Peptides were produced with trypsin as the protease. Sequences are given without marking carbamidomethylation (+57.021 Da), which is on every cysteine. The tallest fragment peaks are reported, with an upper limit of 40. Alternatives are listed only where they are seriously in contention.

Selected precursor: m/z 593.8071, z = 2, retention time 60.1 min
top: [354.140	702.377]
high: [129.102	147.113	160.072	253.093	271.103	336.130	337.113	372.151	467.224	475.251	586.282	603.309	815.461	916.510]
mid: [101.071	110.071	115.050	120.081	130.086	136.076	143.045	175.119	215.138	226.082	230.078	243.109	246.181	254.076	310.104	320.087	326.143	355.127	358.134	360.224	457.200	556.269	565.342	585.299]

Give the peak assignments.
101.07	Imm-Q
115.05	a1
129.10	y1-H2O
130.09	y1-NH3
143.05	b1
147.11	y1
215.14	TL internal
230.08	DN internal
243.11	a2
246.18	y2
253.09	b2-H2O
254.08	b2-NH3
271.10	b2
354.14	b3-H2O
355.13	b3-NH3
358.13	QDN internal
360.22	y3
372.15	b3
467.22	b4-H2O
475.25	y4
586.28	y5-NH3
603.31	y5
702.38	y6
815.46	y7
916.51	y8

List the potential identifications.
[Formyl]-NQTLVQDNVK
How sure: 90%

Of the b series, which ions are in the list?
b1, b2 and b3.

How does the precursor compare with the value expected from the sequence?
The m/z calculates to 593.8068, so the error is +0.6 ppm.

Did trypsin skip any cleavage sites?
There are none.